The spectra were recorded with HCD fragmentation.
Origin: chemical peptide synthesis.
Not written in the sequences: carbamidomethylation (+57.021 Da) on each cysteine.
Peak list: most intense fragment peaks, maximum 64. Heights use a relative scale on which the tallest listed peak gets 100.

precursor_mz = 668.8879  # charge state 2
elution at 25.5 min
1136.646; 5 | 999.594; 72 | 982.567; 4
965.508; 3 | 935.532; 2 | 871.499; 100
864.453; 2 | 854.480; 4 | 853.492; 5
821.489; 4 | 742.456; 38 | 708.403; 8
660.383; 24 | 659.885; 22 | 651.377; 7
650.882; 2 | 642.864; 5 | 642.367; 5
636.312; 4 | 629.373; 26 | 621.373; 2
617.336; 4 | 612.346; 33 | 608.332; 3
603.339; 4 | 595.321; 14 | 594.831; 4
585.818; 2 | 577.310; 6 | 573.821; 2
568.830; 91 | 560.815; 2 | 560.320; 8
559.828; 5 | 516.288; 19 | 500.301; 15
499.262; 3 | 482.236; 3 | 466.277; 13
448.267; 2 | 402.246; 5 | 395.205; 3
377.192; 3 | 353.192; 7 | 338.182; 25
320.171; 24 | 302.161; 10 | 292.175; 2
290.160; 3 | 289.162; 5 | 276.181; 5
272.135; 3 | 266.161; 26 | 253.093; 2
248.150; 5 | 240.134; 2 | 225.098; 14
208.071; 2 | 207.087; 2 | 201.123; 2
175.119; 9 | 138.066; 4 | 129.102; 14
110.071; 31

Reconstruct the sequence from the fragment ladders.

The precursor's neutral mass is 1335.761 Da, given m/z 668.8879 and charge 2+.

y series, read from the C-terminus, beginning at water plus a proton (19.018):
y1 175.119: +156.101 = R
y2 289.162: +114.043 = N
y3 402.246: +113.084 = L/I
y4 516.288: +114.042 = N
y5 629.373: +113.085 = L/I
y6 742.456: +113.083 = L/I
y7 871.499: +129.043 = E
y8 999.594: +128.095 = K
y9 1136.646: +137.052 = H
Step from the final y ion to the whole peptide (MH+): 200.12 = perhaps L/I + S, or T + V (order unknown)

b-ion series, N-terminus onward, starting at 1.007 (a proton):
b2 201.123: +200.116 = perhaps L/I + S, or T + V (order unknown)
b3 338.182: +137.059 = H
b4 466.277: +128.095 = K
b5 595.321: +129.044 = E
b6 708.403: +113.082 = L/I
b7 821.489: +113.086 = L/I
b8 935.532: +114.043 = N
Spacing between the final b ion and MH+ minus water: 383.23 = unidentified residues

The steps fix [gap 200.116]HKELLNLNR, where a mass stands for residues that they leave open. L is written for L/I.

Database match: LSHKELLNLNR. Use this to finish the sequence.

200.116 Da is LS, whose residues add up to 200.116.
Whole peptide: calculated 1335.762 Da, measured 1335.761.

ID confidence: near certain
Explained peaks: immonium H = 110.071, y1 = 175.119, b2 = 201.123, SH-H2O internal = 207.087, SH internal = 225.098, HK internal = 266.161, y2-NH3 = 272.135, y2 = 289.162, b3-H2O = 320.171, b3 = 338.182, SHK internal = 353.192, HKE-H2O internal = 377.192, HKE internal = 395.205, y3 = 402.246, b4-H2O = 448.267, b4 = 466.277, SHKE internal = 482.236, y4-NH3 = 499.262, y8^2 = 500.301, y4 = 516.288, y9-H2O^2 = 559.828, y9-NH3^2 = 560.320, y9^2 = 568.830, b5-H2O = 577.310, b5 = 595.321, y10-H2O^2 = 603.339, y10^2 = 612.346, y5 = 629.373, prec-H2O^2 = 659.885, prec-H2O^2 isotope = 660.383, b6 = 708.403, y6 = 742.456, b7 = 821.489, y7-H2O = 853.492, y7-NH3 = 854.480, y7 = 871.499, b8 = 935.532, y8-NH3 = 982.567, y8 = 999.594, y9 = 1136.646